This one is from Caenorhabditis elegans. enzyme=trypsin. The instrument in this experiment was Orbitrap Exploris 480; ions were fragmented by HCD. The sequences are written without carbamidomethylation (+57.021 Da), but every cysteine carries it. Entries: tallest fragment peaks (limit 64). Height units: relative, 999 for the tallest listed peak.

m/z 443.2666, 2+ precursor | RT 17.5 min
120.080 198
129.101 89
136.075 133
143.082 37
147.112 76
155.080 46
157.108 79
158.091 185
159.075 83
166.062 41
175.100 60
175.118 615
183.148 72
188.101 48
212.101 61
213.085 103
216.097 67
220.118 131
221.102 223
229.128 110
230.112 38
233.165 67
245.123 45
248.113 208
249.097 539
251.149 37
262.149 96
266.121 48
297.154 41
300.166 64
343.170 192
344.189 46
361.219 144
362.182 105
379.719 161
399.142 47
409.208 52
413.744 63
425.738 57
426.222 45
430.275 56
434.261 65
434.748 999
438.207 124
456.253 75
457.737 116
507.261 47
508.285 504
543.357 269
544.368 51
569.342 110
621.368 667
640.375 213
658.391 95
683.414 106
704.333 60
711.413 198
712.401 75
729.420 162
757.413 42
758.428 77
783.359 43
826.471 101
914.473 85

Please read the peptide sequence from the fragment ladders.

The precursor appears at m/z 443.2666 with charge 2+; its neutral mass is 884.519 Da.

We read the y series from the C-terminus, starting from water plus a proton (19.018):
y1 175.118: +156.100 = R
y? 430.275: +255.157 = a mass that would fit R + V
y? 543.357: +113.082 = L/I
y? 658.391: +115.034 = D
y? 729.420: +71.029 = A
What remains between the final y ion and the whole peptide (MH+)? 156.11 = R

b series (read from the N-terminus; start 1.007, a proton):
b? 343.170: +342.163 = a mass that would fit R + W
b? 456.253: +113.083 = L/I
b? 569.342: +113.089 = L/I
b? 640.375: +71.033 = A
b? 711.413: +71.038 = A
Spacing between the final b ion and MH+ minus water: 156.10 = R

Answer: the peptide is RADLLAAR, with calculated mass 884.519 Da. Telling L from I takes more than these masses.

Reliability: 0.99
Assigned peaks: 175.12 [y1], 430.28 [y4], 543.36 [y5], 658.39 [y6], 729.42 [y7], 343.17 [b3], 456.25 [b4], 569.34 [b5], 640.38 [b6], 711.41 [b7], 157.11 [y1-H2O], 158.09 [y1-NH3], 229.13 [y2-NH3], 300.17 [y3-NH3], 712.40 [y7-NH3], 220.12 [b4-NH3^2+], 683.41 [a7], 434.26 [precursor-H2O^2+], 434.75 [precursor-NH3^2+], 143.08 [internal AA]